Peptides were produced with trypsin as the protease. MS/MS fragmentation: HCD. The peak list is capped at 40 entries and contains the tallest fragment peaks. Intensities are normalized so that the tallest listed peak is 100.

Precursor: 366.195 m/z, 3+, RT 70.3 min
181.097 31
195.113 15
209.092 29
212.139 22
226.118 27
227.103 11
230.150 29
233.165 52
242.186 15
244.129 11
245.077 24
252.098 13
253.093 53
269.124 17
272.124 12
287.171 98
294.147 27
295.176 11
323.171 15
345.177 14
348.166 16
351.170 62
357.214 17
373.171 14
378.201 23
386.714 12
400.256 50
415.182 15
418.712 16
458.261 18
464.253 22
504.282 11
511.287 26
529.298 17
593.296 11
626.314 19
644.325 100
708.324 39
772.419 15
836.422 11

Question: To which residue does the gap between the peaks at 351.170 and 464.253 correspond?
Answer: Difference 113.083, in line with leucine or isoleucine (L/I) (residue mass 113.084).

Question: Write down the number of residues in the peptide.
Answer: It contains 9 residues.

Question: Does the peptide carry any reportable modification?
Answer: Yes. The peptide carries the following: oxidation on M8.

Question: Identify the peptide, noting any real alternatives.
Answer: FLKDELGM(+15.99)K, probability 99%

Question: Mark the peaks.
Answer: {"230.150": "y2-CH4SO", "233.165": "a2", "244.129": "b4-NH3²⁺", "287.171": "y3-CH4SO", "294.147": "y2", "351.170": "y3", "357.214": "internal LKD", "373.171": "internal KDE", "386.714": "y7-CH4SO²⁺", "400.256": "y4-CH4SO", "415.182": "internal DELG", "418.712": "y7²⁺", "464.253": "y4", "504.282": "b4", "529.298": "y5-CH4SO", "593.296": "y5", "644.325": "y6-CH4SO", "708.324": "y6", "772.419": "y7-CH4SO", "836.422": "y7"}

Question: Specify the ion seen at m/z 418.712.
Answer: m/z: 418.712 | Ion: y7²⁺ | Description: the last 7 residues (KDELGMK), charge 2+

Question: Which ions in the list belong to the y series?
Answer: y2, y3, y4, y5, y6 and y7.